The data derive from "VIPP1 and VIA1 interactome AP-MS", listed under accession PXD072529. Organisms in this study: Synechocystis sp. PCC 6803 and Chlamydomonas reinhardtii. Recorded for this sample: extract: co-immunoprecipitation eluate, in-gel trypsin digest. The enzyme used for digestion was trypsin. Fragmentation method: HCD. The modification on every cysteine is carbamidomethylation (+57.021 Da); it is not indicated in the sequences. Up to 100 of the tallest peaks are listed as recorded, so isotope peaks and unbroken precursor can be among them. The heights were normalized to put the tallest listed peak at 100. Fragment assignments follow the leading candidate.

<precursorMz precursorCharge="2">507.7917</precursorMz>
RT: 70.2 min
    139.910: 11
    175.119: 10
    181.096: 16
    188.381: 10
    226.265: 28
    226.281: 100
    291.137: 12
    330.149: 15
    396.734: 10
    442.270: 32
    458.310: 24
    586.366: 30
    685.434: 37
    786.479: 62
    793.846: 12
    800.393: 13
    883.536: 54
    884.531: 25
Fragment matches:
175.119: y_1
458.310: y_4
586.366: y_5
685.434: y_6
786.479: y_7
883.536: y_8
442.270: y_8++
330.149: b_3
884.531: y_8 iso1
Best hit: MPTVQGILR
Confidence: confident
Mods: none | Molecular formula: C44H79N13O12S | Matched intensity: 57% | Cleavages seen: 6 of 8 | Protein match: glutamate--tRNA ligase (CHLRE_11g467547v5, A8JF35) | Position in protein: 497-505 | Organism: Chlamydomonas reinhardtii | Measured neutral mass: 1013.569 Da